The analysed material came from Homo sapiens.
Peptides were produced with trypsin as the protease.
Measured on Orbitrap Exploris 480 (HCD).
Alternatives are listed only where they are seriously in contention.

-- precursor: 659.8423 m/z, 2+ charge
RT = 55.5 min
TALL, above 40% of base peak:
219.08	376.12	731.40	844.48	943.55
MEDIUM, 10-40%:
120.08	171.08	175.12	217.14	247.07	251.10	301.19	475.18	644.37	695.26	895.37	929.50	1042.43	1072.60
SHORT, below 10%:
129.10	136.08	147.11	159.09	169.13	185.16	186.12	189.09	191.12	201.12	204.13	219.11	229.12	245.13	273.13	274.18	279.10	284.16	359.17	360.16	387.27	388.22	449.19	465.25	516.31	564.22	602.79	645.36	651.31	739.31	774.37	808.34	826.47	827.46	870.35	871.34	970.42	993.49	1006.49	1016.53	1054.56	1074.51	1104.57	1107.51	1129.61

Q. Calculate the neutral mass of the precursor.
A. In daltons, 1317.670, from (m/z − 1.00728) × 2.

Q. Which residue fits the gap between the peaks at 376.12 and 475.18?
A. Subtraction gives 99.06, which matches the residue mass of valine (V) (99.07).

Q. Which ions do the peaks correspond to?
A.
| m/z | ion |
|---|---|
| 175.12 | y1 +R |
| 274.18 | y2 +V |
| 387.27 | y3 +I |
| 516.31 | y4 +E |
| 644.37 | y5 +Q |
| 731.40 | y6 +S |
| 844.48 | y7 +L |
| 943.55 | y8 +V |
| 1072.60 | y9 +E |
| 247.07 | b2 +DM |
| 376.12 | b3 +E |
| 475.18 | b4 +V |
| 826.47 | y7-H2O |
| 827.46 | y7-NH3 |
| 219.08 | a2 |
| 201.12 | internal LS |
| 229.12 | internal EV |
| 360.16 | internal MEV |

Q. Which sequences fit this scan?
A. DMEVLSQEIVR, probability 0.90

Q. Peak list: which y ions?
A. y1, y2, y3, y4, y5, y6, y7, y8 and y9.

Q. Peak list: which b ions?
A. b2, b3 and b4.